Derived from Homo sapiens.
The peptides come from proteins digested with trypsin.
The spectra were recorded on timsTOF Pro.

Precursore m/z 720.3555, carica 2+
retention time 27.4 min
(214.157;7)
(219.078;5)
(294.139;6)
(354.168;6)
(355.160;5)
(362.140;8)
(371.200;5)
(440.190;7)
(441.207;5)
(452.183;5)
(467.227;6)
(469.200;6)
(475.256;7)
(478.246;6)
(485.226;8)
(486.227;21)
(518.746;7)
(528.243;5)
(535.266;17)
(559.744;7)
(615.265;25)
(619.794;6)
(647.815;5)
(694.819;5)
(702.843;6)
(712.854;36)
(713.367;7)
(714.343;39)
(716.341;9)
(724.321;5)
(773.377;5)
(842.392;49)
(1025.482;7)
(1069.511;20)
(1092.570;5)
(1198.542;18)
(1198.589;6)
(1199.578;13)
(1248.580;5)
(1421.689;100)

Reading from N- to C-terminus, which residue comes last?
R, that is, arginine.

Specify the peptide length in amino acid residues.
Its length is 11 residues.

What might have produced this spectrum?
QLENLQVEC(pam)HR
Assignment confidence: firm

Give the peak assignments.
y6 = 842.392, y5 = 714.343, y4 = 615.265, y3 = 486.227, y8 = 1069.511, y9 = 1198.542, y8++ = 535.266, b4 = 485.226, a2 = 214.157, y7++ = 478.246, b3-NH3 = 354.168, y3-NH3 = 469.200, b4-H2O = 467.227, y10-NH3++ = 647.815, b10-NH3 = 1248.580